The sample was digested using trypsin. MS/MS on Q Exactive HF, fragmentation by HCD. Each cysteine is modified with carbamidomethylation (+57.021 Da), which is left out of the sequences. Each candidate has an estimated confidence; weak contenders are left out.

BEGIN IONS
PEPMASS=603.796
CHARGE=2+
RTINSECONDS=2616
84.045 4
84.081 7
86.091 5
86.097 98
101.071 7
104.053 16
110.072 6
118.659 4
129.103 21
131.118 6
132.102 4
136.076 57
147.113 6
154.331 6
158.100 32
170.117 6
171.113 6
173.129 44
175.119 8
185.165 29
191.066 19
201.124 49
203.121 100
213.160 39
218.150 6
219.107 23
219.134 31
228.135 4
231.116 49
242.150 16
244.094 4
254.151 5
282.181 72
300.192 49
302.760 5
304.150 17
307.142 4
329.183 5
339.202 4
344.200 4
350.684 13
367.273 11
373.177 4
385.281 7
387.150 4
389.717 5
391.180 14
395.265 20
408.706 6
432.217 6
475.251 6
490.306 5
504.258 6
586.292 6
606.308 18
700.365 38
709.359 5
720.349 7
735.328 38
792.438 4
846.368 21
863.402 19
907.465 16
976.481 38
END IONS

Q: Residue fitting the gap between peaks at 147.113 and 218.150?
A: Delta = 71.037; match: alanine (A) (residue mass 71.037).

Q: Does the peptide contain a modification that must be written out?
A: The answer is no.

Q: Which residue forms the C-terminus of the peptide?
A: K (lysine).

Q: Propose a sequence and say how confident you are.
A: MVLQMEEQAK
Chance of being right: 0.99

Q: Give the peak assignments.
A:
imm E-H2O	84.045
imm K-NH3	84.081
imm L/I	86.097
imm Q	101.071
imm M	104.053
y1-H2O	129.103
y1	147.113
y2-NH3	201.124
a2	203.121
y2	218.150
b2	231.116
y3-NH3	329.183
b3	344.200
internal EEQ	387.150
y4	475.251
y6	735.328
y7-NH3	846.368
y8	976.481

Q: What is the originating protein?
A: Stretchin-Mlck, isoform R (Strn-Mlck, A1ZA73), residues 279 to 288.